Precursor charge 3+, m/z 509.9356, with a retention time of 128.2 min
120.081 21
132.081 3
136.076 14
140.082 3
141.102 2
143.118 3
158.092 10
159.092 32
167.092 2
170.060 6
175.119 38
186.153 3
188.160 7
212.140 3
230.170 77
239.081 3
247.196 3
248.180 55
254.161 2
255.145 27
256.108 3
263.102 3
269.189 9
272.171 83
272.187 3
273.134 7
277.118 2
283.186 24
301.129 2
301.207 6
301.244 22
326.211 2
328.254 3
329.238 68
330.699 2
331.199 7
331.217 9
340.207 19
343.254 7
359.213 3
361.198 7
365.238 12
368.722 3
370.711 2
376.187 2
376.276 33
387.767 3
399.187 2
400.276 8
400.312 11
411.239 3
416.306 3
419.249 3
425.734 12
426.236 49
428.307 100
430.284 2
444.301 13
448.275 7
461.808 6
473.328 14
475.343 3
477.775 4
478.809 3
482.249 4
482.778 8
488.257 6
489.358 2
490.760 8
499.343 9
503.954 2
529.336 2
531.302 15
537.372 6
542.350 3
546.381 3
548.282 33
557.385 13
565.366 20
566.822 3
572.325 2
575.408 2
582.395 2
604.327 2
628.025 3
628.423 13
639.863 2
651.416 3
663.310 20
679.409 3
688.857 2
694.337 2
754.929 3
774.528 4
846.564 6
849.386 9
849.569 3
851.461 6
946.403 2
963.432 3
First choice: [TMT6plex]-VVHNWDFEPR (99%)
Chemical formula: C68[13C]4H103N18[15N]O18; Theoretical neutral mass: 1526.7833 Da; Precursor error: +1.1 ppm; Bonds covered: 8 of 9; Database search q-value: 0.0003; Taxon: Homo sapiens; Observed mass: 1526.785 Da; Order not fixed by the main ion series: F7-E8
Explained peaks:
175.119,y1
272.171,y2
548.282,y4
663.310,y5
849.386,y6
963.432,y7
329.238,b1
428.307,b2
565.366,b3
283.186,b3^2
679.409,b4
340.207,b4^2
490.760,b6^2
158.092,y1-NH3
254.161,y2-H2O
255.145,y2-NH3
946.403,y7-NH3
331.199,b4-H2O^2
482.249,b6-NH3^2
301.244,a1
400.312,a2
537.372,a3
651.416,a4
263.102,internal DF
273.134,internal NW-CO
277.118,internal FE
301.129,internal NW
120.081,imm(F)
159.092,imm(W)
230.170,whole tag

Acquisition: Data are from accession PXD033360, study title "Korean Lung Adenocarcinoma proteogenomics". The biological source of the sample is Homo sapiens. Sample conditions: material: lung tissue; clinical group: never-smoker lung adenocarcinoma without EGFR or ALK alteration; extract: tryptic peptides, high-pH reversed-phase fraction, global proteome; fraction: 19. Proteolysis was carried out with trypsin. Spectra were acquired by HCD fragmentation; the instrument was Q Exactive.